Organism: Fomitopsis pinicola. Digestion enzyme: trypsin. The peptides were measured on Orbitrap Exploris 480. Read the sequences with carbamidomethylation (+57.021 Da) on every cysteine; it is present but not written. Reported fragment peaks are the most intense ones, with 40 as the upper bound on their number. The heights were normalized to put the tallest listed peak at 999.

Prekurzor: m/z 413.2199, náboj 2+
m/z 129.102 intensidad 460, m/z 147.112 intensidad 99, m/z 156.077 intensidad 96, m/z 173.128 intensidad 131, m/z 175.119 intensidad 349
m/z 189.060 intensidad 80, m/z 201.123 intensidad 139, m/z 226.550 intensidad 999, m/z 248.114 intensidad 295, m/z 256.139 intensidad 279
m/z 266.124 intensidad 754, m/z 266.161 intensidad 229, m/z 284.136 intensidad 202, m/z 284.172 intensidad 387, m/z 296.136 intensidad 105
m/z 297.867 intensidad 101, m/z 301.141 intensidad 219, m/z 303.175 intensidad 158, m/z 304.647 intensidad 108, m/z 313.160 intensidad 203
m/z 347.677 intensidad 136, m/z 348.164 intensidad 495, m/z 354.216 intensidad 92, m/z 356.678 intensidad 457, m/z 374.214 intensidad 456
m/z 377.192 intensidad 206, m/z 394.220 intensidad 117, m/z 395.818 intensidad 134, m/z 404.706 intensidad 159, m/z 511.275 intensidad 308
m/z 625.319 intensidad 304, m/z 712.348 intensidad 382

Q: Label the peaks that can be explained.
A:
a(2)	173.128
y(1)	175.119
b(2)	201.123
y(4)++	256.139
y(2)	303.175
y(5)-NH3++	304.647
y(5)++	313.160
y(6)-H2O++	347.677
y(6)-NH3++	348.164
y(6)++	356.678
y(3)	374.214
prec-NH3++	404.706
y(4)	511.275
y(5)	625.319
y(6)	712.348

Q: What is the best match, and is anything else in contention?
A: LSNHAQR (confident, 99%)

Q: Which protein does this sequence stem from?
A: 40S ribosomal protein S8 (DAEQUDRAFT_729385, A0A165NMM2, Daedalea quercina), residues 139 to 145; number of other genes with the same peptide: 1.